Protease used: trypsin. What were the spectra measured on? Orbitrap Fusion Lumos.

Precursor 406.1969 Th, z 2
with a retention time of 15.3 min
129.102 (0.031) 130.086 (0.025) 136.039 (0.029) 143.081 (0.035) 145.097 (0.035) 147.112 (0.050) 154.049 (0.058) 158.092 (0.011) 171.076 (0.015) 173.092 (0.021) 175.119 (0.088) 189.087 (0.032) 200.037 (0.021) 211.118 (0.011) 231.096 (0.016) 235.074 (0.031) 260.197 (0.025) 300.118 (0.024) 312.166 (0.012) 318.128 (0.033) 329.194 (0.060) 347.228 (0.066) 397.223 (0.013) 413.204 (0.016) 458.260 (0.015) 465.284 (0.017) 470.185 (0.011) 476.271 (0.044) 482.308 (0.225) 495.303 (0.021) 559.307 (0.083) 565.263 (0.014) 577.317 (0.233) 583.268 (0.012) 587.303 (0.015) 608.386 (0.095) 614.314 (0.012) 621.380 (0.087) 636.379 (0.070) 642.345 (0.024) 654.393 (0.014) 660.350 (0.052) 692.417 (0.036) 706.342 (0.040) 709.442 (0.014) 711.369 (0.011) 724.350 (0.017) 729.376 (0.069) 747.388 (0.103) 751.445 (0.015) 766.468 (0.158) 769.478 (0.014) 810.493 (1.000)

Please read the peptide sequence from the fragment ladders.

Precursor record: m/z 406.1969 | charge 2+ | neutral mass 810.379 Da.

The y ladder begins at 19.018 (water plus a proton) and is read from the C-terminus:
y1 147.112: +128.094 = K
y2 260.197: +113.085 = L/I
y3 347.228: +87.031 = S
y4 476.271: +129.043 = E
y5 577.317: +101.046 = T
y6 724.350: +147.033 = M(+15.99)
Last y -> MH+ (whole peptide): 87.04 = S

The peptide assignment is SM(ox)TESLK, for which the calculated mass is 810.379 Da. The mass differences alone cannot distinguish L from I.

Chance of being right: 0.99
Ion assignments: 129.102 -> y1-H2O | 130.086 -> y1-NH3 | 147.112 -> y1 | 171.076 -> b2-CH4SO | 235.074 -> b2 | 260.197 -> y2 | 347.228 -> y3 | 458.260 -> y4-H2O | 476.271 -> y4 | 559.307 -> y5-H2O | 577.317 -> y5 | 706.342 -> y6-H2O | 724.350 -> y6